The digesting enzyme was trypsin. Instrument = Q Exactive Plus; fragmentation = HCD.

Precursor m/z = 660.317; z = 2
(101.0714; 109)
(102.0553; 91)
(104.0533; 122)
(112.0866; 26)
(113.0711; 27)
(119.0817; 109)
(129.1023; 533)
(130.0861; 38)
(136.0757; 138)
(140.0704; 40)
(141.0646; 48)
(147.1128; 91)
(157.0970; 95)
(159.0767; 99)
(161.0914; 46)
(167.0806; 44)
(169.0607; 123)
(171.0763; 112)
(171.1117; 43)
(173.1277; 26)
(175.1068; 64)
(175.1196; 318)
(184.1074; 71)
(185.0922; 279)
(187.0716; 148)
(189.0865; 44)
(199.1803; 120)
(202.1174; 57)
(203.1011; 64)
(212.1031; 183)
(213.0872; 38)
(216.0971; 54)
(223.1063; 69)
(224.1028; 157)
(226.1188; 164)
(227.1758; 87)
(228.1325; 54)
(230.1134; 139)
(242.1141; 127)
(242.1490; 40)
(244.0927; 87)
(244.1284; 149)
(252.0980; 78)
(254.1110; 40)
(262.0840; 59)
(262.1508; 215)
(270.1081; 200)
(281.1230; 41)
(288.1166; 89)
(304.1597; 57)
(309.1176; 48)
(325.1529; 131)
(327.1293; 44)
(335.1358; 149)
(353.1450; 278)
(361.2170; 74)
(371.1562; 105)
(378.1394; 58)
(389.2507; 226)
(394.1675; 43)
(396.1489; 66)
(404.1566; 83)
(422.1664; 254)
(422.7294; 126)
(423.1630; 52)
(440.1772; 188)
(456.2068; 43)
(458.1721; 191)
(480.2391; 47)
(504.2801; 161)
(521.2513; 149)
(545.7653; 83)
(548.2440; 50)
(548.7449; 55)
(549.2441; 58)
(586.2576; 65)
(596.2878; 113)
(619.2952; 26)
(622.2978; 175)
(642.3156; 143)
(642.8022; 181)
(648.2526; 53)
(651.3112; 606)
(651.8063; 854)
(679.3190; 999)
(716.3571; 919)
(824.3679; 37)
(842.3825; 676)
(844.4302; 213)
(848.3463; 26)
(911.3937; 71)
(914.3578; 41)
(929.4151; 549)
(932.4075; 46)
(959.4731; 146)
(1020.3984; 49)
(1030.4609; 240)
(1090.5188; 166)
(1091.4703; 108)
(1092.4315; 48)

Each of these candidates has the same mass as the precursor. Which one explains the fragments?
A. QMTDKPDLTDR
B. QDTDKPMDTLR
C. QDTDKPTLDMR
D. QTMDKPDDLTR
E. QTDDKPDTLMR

D, that is, QTMDKPDDLTR.

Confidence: very strong
Labelled peaks:
m/z 175.12: y1+
m/z 389.25: y3+
m/z 504.28: y4+
m/z 619.30: y5+
m/z 716.36: y6+
m/z 422.73: y7++
m/z 959.47: y8+
m/z 480.24: y8++
m/z 1090.52: y9+
m/z 545.77: y9++
m/z 596.29: y10++
m/z 230.11: b2+
m/z 212.10: b2-H2O+
m/z 213.09: b2-NH3+
m/z 458.17: b4-H2O+
m/z 586.26: b5-H2O+
m/z 914.36: b8-NH3+
m/z 101.07: a1+
m/z 202.12: a2+
m/z 651.31: prec-H2O++
m/z 651.81: prec-NH3++
m/z 456.21: DKPD internal
m/z 104.05: imm(M)
m/z 112.09: imm(R-NH3)